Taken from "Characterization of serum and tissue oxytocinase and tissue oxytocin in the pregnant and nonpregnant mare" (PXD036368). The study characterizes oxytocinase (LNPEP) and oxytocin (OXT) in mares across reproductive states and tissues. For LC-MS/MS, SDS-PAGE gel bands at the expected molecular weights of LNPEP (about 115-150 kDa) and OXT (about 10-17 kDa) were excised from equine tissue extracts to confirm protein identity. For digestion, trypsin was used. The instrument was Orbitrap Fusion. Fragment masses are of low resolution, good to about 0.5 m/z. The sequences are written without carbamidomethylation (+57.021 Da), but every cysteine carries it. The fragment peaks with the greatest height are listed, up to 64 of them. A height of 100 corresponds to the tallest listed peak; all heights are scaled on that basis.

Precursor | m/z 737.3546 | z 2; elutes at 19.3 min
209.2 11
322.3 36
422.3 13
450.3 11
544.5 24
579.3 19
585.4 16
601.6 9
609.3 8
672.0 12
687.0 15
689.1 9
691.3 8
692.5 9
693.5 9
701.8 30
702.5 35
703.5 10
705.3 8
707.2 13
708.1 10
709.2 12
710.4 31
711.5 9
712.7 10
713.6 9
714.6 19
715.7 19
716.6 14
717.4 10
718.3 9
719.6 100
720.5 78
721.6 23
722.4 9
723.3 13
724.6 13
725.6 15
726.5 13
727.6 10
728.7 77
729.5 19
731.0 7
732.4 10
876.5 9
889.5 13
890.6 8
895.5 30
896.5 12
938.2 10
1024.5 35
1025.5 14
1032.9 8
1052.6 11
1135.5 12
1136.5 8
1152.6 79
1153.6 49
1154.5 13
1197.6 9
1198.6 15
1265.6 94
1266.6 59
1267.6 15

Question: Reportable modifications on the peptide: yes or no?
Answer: No, none to report.

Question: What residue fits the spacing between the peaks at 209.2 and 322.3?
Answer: Measured gap 113.1 versus residue mass 113.1: a match to leucine or isoleucine (L/I).

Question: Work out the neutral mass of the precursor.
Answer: The neutral mass is 1472.695 Da, from (m/z − 1.00728) × 2.

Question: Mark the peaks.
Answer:
y4	422.3
y5 +Y	585.4
y6 +F	732.4
y7 +Y	895.5
y8 +E	1024.5
y9 +Q	1152.6
y10 +I	1265.6
y11++ +H	701.8
b2 +AH	209.2
b3 +I	322.3
b4 +Q	450.3
b5 +E	579.3
b7 +YF	889.5
b8 +Y	1052.6
p-H2O++	728.7
b7 isotope	890.6
y7 isotope	896.5
y8 isotope	1025.5
y10 isotope	1266.6

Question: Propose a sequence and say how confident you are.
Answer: AHIQEYFYTSSK
Reliability: very strong